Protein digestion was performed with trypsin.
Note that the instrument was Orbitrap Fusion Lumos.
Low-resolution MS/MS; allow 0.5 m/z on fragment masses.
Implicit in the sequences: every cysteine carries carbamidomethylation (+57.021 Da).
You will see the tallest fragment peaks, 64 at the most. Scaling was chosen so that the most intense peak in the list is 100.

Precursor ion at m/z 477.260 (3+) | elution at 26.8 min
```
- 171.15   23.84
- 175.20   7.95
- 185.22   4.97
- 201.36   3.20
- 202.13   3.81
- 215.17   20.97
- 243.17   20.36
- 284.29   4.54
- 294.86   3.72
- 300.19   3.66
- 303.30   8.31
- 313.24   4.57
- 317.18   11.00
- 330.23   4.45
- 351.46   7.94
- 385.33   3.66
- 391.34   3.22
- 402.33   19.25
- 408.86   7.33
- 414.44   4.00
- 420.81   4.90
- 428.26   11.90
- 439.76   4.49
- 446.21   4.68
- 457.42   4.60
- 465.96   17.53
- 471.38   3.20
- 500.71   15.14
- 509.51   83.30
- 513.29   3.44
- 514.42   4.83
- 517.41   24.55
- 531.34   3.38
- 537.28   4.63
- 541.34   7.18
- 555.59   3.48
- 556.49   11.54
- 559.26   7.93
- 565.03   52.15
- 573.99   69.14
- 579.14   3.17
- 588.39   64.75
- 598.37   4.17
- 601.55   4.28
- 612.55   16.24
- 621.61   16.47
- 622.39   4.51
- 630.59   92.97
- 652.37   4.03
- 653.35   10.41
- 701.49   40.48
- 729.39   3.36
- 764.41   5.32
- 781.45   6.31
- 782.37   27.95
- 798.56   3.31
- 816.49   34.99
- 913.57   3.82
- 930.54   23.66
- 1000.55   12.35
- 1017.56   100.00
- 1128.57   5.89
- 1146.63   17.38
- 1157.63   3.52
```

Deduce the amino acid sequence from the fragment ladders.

A neutral mass of 1428.758 Da follows from the precursor at m/z 477.260 with charge 3+.

y-ion series, C-terminus onward, starting at 19.018 (water plus a proton):
y1 175.20: +156.18 = R
y2 303.30: +128.10 = K/Q
y3 402.33: +99.03 = V
y4 517.41: +115.08 = D
y5 588.39: +70.98 = A
y6 701.49: +113.10 = L/I
y7 816.49: +115.00 = D
y8 930.54: +114.05 = N
y9 1017.56: +87.02 = S
y10 1146.63: +129.07 = E
Gap between the last y ion and the whole peptide (MH+): 283.14 = a gap that could be P + W

b series, N-terminal residue first, counted from a proton (1.007):
b2 171.15: +170.14 = a gap that could be A + V, or G + L/I
b3 284.29: +113.14 = L/I
b 729.39: +445.10 = a gap of unknown composition
b 913.57: +184.18 = a gap that could be A + L/I, or P + S

Putting the steps together: {170.14}LESNDLADV(K/Q)R. This is not a full sequence. Each L may be isoleucine.

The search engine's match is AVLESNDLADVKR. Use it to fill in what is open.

AV weighs 170.106, for the gap of 170.14.
Its calculated mass is 1428.757 Da, and the precursor gives 1428.758.

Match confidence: almost certain, 99%
What each peak is: b(2) = 171.15, y(1) = 175.20, b(3) = 284.29, y(5)++ = 294.86, y(2) = 303.30, y(6)++ = 351.46, y(3) = 402.33, y(7)++ = 408.86, y(8)++ = 465.96, y(9)++ = 509.51, y(4) = 517.41, y(10)++ = 573.99, y(5) = 588.39, y(11)-H2O++ = 621.61, y(11)++ = 630.59, y(6) = 701.49, b(7) = 729.39, y(7) = 816.49, b(9) = 913.57, y(8) = 930.54, y(9)-NH3 or a(10) = 1000.55, y(9) = 1017.56, y(10)-H2O = 1128.57, y(10) = 1146.63